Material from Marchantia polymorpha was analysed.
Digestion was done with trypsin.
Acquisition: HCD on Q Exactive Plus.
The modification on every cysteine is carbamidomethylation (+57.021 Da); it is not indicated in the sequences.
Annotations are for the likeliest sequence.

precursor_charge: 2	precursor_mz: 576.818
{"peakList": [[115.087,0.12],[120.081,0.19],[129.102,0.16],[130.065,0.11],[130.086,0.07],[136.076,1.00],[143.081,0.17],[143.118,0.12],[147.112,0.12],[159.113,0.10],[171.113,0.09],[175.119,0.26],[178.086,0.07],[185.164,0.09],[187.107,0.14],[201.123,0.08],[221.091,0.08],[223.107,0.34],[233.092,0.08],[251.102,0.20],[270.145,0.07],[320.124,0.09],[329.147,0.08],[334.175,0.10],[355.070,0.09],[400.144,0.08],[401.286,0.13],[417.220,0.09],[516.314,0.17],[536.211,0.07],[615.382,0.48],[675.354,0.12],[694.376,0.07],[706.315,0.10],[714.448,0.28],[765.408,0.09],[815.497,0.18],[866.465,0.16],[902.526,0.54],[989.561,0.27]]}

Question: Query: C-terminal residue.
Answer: Arginine, i.e. R.

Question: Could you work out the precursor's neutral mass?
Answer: M = (m/z − 1.00728) × 2 = 1151.621 Da.

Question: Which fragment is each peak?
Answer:
ion	m/z
Imm-Y	136.076
y1	175.119
TV internal	201.123
a2	223.107
b2-H2O	233.092
b2	251.102
b3-H2O	320.124
y3	401.286
y4	516.314
y5	615.382
y6	714.448
y7	815.497
y8	902.526
y9	989.561

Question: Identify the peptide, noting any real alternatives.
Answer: YSSTVVDLIR
Posterior probability: 0.99